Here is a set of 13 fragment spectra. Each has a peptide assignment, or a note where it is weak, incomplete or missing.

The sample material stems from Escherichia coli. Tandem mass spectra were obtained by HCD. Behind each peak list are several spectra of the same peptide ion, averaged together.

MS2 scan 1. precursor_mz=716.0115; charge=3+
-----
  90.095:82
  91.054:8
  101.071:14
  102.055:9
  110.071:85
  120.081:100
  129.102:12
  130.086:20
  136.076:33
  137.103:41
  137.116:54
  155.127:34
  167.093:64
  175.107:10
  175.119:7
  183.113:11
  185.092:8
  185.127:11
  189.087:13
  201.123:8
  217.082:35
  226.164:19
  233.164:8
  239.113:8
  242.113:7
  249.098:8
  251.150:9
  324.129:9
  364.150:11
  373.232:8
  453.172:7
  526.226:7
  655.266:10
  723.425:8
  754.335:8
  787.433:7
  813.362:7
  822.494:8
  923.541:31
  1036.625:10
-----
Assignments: 183.113 = y3^2, 526.226 = b5, 655.266 = b6, 754.335 = b7, 129.102 = y1-18, 130.086 = y1-17, 201.123 = y2-17, 185.092 = b2-18, 242.113 = b3-18, 175.107 = a2, 324.129 = internal GEH, 453.172 = internal GEHE, 101.071 = Imm-Q, 102.055 = Imm-E, 110.071 = Imm-H, 120.081 = Imm-F
Best match: TTGEHEVSFQVH(cam)SE(cam)VFAK, 55% / something else, 45%

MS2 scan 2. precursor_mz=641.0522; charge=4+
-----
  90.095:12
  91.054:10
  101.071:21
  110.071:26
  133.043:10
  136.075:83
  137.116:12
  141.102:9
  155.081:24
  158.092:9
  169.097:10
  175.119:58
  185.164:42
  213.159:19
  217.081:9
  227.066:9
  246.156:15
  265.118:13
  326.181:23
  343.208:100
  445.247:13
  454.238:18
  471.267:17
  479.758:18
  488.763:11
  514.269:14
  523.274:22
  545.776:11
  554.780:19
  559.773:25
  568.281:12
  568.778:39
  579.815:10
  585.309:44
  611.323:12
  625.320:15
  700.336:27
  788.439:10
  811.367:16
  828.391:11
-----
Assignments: 175.119 = y1, 246.156 = y2, 343.208 = y3, 471.267 = y4, 585.309 = y5, 700.336 = y6, 828.391 = y7, 213.159 = b2, 158.092 = y1-17, 326.181 = y3-17, 568.281 = y5-17, 811.367 = y7-17, 185.164 = a2, 141.102 = internal PA-28, 169.097 = internal PA, 217.081 = internal TD, 101.071 = Imm-Q, 110.071 = Imm-H, 136.075 = Imm-Y
Best match: LVAMGGIGHT(cam)SCLY(cam)TDQDNQPAR, 90%
Modified residues: carbamidomethylation on T10 and carbamidomethylation on Y14
Backbone bonds with an ion: 8 of 22
From protein: Bifunctional aldehyde-alcohol dehydrogenase AdhE (adhE, P0A9Q7)
Position in protein: 359-381
Organism: Escherichia coli

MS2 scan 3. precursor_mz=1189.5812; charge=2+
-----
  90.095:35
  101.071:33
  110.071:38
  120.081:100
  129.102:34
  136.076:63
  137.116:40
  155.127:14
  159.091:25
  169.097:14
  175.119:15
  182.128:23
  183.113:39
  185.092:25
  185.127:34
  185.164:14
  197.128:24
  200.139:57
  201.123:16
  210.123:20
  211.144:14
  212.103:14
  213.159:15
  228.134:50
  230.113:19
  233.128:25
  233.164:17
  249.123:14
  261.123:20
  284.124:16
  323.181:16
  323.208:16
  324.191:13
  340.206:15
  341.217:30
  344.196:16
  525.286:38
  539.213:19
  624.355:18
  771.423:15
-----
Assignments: 228.134 = b2, 341.217 = b3, 210.123 = b2-18, 323.208 = b3-18, 324.191 = b3-17, 101.071 = a1, 200.139 = a2, 539.213 = internal PYYD, 120.081 = Imm-F, 136.076 = Imm-Y
Best match: QVLFTTPYYDNSALF(deam)VGQQGK(deam), 60% / something else, 40%

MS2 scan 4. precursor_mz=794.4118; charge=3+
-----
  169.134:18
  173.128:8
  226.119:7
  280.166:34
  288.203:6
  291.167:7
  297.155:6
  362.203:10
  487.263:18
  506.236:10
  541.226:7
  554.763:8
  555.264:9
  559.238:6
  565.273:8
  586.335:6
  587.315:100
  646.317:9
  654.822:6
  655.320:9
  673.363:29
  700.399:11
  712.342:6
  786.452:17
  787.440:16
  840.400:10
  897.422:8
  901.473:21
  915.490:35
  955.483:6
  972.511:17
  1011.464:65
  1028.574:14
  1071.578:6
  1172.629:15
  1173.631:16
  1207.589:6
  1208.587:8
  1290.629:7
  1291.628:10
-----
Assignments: 291.167 = y3, 362.203 = y4, 587.315 = y6, 700.399 = y7, 901.473 = y9, 972.511 = y10, 1071.578 = y11, 1172.629 = y12, 955.483 = y10-17, 297.155 = internal PQA, 1173.631 = y12+i
Best match: SQTVHFQ(me)GNPVTVANSIPQAGSK, 90%
Modified residues: methylation on Q7
Backbone bonds with an ion: 8 of 22
From protein: Thiol peroxidase (tpx, P0A862)
Position in protein: 2-24
Organism: Escherichia coli

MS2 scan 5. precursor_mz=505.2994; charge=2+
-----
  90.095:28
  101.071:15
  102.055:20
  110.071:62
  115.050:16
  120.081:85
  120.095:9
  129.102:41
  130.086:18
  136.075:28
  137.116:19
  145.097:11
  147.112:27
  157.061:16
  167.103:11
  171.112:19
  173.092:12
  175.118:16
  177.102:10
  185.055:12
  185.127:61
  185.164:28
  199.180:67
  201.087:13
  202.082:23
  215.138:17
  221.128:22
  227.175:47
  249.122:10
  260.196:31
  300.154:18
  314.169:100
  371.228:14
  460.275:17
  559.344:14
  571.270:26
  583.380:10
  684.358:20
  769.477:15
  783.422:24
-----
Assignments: 185.127 = y1, 314.169 = y2, 571.270 = y5, 684.358 = y6, 783.422 = y7, 227.175 = b2, 199.180 = a2, 102.055 = Imm-E
Best match: ILVIAADER(+10), 99%
Modified residues: a heavy SILAC label on R9
Backbone bonds with an ion: 5 of 8
From protein: Protein/nucleic acid deglycase 1 (hchA, P31658)
Position in protein: 51-59
Organism: Escherichia coli

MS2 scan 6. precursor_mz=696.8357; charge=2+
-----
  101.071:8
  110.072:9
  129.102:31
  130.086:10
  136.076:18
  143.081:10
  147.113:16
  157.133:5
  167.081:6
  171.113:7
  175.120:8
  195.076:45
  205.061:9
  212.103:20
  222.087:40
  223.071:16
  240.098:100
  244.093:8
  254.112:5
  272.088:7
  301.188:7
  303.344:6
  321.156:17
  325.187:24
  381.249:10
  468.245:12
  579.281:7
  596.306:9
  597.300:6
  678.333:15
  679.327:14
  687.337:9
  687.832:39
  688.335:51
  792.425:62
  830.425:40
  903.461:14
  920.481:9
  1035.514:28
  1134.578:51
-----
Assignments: 147.113 = y1, 830.425 = y8, 272.088 = b3, 129.102 = y1-18, 130.086 = y1-17, 244.093 = a3, 687.832 = p-18^2, 688.335 = p-17^2, 136.076 = Imm-Y
Best match: (ac)-GGDYKPEEIAGSK, 70% / GGDYK(ac)PEEIAGSK, 15%
From protein: Bifunctional protein HldE (hldE, P76658)
Position in protein: 432-444
Organism: Escherichia coli

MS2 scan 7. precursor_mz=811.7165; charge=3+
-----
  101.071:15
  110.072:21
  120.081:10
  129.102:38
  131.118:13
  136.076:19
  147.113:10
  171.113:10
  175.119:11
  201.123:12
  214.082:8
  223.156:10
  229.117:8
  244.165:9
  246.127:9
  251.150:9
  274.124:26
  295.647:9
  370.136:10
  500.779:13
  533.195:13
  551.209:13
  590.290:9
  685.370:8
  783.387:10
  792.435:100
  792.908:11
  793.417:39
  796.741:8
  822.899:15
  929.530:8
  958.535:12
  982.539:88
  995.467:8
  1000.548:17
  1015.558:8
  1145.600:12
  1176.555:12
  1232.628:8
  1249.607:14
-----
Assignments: 147.113 = y1, 1176.555 = y10, 822.899 = y15^2, 995.467 = y19^2, 171.113 = b1, 129.102 = y1-18, 110.072 = Imm-H, 120.081 = Imm-F
Best match: (cam)-LC(cam)LSGSNPSGNITETVEEHFGK, 50% / something else, 50%

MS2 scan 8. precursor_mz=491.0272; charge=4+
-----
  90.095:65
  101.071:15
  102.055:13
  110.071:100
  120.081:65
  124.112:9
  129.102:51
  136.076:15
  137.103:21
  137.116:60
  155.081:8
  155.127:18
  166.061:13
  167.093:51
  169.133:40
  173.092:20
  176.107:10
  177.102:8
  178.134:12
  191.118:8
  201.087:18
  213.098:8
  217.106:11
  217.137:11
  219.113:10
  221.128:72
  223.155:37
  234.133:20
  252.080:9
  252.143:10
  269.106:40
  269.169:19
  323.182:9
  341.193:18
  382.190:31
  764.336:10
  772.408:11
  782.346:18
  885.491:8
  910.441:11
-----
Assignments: 155.127 = y1, 269.169 = y2, 382.190 = b3, 137.116 = y1-18, 252.143 = y2-17, 217.137 = a2, 102.055 = Imm-E, 110.071 = Imm-H
Best match: LMHIHENR(+10)PGVLTALNK(+8), 60% / something else, 40%

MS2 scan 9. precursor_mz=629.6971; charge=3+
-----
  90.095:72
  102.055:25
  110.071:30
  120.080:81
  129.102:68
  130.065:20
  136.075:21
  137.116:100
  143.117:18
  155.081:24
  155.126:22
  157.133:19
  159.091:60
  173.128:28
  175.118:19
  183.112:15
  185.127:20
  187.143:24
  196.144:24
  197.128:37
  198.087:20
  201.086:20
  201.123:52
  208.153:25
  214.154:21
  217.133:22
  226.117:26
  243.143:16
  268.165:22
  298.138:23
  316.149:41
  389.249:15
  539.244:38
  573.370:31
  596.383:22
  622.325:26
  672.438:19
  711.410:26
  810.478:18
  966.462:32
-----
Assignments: 155.126 = y1, 596.383 = y5, 711.410 = y6, 810.478 = y7, 201.123 = b2, 316.149 = b3, 137.116 = y1-18, 183.112 = b2-18, 298.138 = b3-18, 173.128 = a2, 102.055 = Imm-E
Best match: LSDLAK(+8)VEGGVVDLNTLK(+8), 90%
Modified residues: a heavy SILAC label on K6 and a heavy SILAC label on K18
Backbone bonds with an ion: 6 of 17
From protein: Large ribosomal subunit protein uL15 (rplO, P02413)
Position in protein: 79-96
Organism: Escherichia coli

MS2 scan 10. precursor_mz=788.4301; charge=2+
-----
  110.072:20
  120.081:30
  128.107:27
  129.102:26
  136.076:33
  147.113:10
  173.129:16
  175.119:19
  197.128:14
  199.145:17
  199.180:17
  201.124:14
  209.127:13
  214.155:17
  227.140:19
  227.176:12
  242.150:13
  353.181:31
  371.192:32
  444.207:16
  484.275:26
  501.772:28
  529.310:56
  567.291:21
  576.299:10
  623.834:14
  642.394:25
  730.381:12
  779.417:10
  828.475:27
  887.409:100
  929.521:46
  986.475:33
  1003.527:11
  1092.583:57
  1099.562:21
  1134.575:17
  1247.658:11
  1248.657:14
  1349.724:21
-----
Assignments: 175.119 = y1, 529.310 = y5, 642.394 = y6, 828.475 = y7, 929.521 = y8, 1092.583 = y9, 1349.724 = y12, 227.140 = b2, 371.192 = b4, 484.275 = b5, 209.127 = b2-18, 353.181 = b4-18, 730.381 = b7-18, 128.107 = a1, 199.145 = a2, 136.076 = Imm-Y
Best match: (ac)-LASGLYTWLPTGVR, 99%
Modified residues: acetylation on the N-terminus
Backbone bonds with an ion: 8 of 13
From protein: Proline--tRNA ligase (proS, P16659)
Position in protein: 35-48
Organism: Escherichia coli

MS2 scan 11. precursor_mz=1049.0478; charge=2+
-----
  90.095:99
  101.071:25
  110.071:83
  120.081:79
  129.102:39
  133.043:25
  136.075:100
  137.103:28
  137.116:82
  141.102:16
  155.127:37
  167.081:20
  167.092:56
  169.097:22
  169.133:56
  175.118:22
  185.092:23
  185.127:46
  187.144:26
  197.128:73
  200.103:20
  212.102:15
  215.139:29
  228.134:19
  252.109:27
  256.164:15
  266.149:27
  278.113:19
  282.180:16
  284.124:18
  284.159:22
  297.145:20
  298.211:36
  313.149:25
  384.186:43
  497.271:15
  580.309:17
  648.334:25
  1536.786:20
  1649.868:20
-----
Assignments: 185.127 = y1, 282.180 = y2, 497.271 = y4
Best match: VMPSVVSINVEGSTTVNTPR(+10), 60% / something else, 40%

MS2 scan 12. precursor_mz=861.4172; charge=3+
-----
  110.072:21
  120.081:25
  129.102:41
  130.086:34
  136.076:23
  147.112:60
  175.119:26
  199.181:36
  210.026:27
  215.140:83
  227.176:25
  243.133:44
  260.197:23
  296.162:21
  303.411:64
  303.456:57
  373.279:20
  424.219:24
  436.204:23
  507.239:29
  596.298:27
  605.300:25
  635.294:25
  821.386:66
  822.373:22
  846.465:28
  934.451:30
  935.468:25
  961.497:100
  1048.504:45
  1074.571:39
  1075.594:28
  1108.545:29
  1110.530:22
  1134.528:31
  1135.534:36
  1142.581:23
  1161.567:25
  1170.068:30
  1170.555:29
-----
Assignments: 147.112 = y1, 436.204 = y4, 507.239 = y5, 635.294 = y6, 821.386 = y7, 934.451 = y8, 1048.504 = y9, 1161.567 = y10, 1170.555 = y21^2, 243.133 = b2, 129.102 = y1-18, 130.086 = y1-17, 296.162 = b3-18, 424.219 = b4-18, 1108.545 = b20-18^2, 215.140 = a2, 110.072 = Imm-H, 935.468 = y8+i
Best match: ELAQIDQ(deam)HIADGELNLWQASSDK, 80% / ELAQ(deam)IDQHIADGELNLWQASSDK, 5% / something else, 15%
From protein: L-glyceraldehyde 3-phosphate reductase (gpr, Q46851)
Position in protein: 324-346
Organism: Escherichia coli

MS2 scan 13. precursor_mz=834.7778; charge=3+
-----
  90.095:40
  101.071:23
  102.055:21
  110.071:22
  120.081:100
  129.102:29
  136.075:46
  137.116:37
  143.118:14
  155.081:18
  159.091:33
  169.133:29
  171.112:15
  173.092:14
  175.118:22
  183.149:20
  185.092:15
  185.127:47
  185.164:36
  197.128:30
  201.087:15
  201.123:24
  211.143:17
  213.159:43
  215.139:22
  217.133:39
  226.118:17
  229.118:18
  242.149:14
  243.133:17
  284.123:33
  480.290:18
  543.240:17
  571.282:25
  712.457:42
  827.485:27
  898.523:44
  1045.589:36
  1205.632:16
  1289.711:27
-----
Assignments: 185.127 = y1, 712.457 = y6, 827.485 = y7, 898.523 = y8, 1045.589 = y9, 1289.711 = y11, 213.159 = b2, 185.164 = a2, 284.123 = internal PDA, 543.240 = internal PDASTA, 120.081 = Imm-F
Best match: VLMPDASTAVIDPFFADSTLIIR(+10), 90%
Modified residues: a heavy SILAC label on R23
Backbone bonds with an ion: 7 of 22
From protein: Glutamine synthetase (glnA, P0A9C5)
Position in protein: 67-89
Organism: Escherichia coli